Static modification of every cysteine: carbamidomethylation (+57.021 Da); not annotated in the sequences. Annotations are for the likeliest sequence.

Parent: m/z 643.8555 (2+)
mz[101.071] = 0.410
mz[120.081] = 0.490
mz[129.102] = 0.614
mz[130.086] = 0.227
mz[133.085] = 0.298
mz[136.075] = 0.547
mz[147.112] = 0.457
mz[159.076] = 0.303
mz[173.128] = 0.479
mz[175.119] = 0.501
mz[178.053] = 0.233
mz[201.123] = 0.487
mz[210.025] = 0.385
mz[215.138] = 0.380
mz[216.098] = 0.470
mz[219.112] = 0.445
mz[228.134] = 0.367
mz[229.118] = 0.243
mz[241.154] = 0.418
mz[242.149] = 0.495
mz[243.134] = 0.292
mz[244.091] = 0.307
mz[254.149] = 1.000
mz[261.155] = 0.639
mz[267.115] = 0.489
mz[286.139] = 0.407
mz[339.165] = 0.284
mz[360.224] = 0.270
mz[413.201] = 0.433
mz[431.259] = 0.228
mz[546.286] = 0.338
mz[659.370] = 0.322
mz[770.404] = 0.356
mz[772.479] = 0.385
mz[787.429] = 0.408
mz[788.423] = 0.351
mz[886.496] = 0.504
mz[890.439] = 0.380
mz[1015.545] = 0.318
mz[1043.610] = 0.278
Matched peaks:
ion	m/z
y1	147.11
y2	261.16
y3	360.22
y4	431.26
y5	546.29
y6	659.37
y7	787.43
y8	886.50
y9	1015.55
b2	159.08
y1-H2O	129.10
y1-NH3	130.09
y7-NH3	770.40
b3-H2O	254.15
int. DAV	286.14
Q immonium	101.07
Shortlist: {"ASLQ(deam)VQLDAVNK": 0.60, "ASLQVQLDAVNK at M+1": 0.25}
Deamidation and a 13C precursor both add about 1 Da.
Observed mass: 1285.696 Da

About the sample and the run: organism=Homo sapiens. Sample details: run type: fraction series; material: post-mortem brain tissue; clinical group: dementia; fraction: ERLIC fraction 06. The protease used was trypsin. Fragmentation by HCD.